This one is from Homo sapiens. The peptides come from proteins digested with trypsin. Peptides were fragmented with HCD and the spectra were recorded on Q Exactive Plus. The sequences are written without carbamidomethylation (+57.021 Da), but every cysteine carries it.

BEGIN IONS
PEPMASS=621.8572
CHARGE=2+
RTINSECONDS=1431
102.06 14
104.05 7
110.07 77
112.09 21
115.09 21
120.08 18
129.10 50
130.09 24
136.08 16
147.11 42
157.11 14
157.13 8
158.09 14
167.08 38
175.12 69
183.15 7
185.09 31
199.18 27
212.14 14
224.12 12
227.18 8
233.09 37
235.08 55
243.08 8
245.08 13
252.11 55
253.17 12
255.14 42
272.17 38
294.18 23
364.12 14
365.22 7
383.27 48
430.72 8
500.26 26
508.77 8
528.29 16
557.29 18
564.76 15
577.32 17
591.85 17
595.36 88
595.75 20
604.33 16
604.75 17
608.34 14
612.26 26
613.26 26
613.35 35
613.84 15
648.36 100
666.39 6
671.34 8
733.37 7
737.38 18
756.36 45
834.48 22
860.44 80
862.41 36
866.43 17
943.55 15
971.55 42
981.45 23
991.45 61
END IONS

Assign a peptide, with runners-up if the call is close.
LLRPDAPAHPR, 99%

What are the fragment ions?
imm(H) 110.07; imm(R-NH3) 112.09; y1-H2O 157.11; y1-NH3 158.09; y1 175.12; a2 199.18; b2 227.18; y2-NH3 255.14; y2 272.17; b3 383.27; y8²⁺ 430.72; y9-NH3²⁺ 500.26; y9²⁺ 508.77; y5 577.32; b5 595.36; y6 648.36; b6 666.39; b8 834.48; y8 860.44; a9 943.55; b9 971.55

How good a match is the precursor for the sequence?
The mass error is +0.4 ppm, as the calculated m/z is 621.8569.

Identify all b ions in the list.
b2, b3, b5, b6, b8 and b9.

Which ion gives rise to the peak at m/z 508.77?
The signal at m/z 508.77 is annotated y9²⁺: the last 9 residues (RPDAPAHPR), charge 2+.